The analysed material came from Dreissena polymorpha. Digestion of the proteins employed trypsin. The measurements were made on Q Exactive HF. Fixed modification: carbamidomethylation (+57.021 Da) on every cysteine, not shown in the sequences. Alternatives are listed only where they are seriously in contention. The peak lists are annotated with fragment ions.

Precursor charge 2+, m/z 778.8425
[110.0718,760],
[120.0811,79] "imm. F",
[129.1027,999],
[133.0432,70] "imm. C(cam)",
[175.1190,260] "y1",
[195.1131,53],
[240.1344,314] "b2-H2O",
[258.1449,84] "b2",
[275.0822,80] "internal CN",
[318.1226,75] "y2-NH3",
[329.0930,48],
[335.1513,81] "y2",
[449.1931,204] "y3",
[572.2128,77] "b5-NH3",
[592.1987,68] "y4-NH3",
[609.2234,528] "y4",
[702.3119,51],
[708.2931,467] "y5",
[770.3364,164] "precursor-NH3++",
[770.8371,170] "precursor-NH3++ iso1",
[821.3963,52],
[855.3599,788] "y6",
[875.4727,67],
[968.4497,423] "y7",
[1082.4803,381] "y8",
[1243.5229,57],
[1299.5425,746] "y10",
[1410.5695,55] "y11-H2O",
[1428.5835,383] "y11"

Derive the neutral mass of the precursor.
1555.670 Da, where the mass equals 2 times (m/z − 1.00728).

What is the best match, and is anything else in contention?
  KEGCNLFVCNCR (almost certain, 99%)